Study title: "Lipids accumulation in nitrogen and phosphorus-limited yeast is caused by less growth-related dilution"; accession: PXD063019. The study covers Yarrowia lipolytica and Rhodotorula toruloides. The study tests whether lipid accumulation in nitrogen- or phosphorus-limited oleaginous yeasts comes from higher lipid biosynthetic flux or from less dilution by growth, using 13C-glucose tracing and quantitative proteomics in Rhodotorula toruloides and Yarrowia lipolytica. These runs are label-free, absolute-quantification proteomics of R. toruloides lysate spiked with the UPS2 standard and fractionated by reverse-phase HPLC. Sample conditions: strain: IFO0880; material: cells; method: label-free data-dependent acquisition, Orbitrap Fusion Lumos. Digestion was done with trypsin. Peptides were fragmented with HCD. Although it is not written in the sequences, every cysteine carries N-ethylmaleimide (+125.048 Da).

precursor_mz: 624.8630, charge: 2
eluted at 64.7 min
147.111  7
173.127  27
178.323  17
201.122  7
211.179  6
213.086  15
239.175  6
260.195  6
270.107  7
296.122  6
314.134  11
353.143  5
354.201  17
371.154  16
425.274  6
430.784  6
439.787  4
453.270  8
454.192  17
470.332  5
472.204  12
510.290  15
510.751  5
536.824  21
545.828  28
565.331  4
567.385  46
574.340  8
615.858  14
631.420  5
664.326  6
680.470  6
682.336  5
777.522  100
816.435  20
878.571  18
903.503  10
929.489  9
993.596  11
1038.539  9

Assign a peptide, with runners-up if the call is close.
TGPDTPLPPIIK
Conf.: 0.99

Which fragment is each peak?
mz,ion
147.111,y1+
213.086,int(PD)
260.195,y2+
270.107,int(GPD)
296.122,int(PDT-H2O)
314.134,int(PDT)
353.143,b4-H2O+
371.154,b4+
430.784,y8-H2O++
439.787,y8++
454.192,b5-H2O+
470.332,y4+
472.204,b5+
536.824,y10-H2O++
545.828,y10++
565.331,y11-H2O++
567.385,y5+
574.340,y11++
615.858,parent-H2O++
631.420,int(PLPPII)
664.326,b7-H2O+
680.470,y6+
682.336,b7+
777.522,y7+
878.571,y8+
993.596,y9+

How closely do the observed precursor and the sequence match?
Theoretical m/z = 624.8635, thus error = -0.9 ppm.

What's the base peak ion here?
The peak at m/z 777.522 is y7+: the last 7 residues (PLPPIIK), charge 1+.

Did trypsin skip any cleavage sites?
Zero.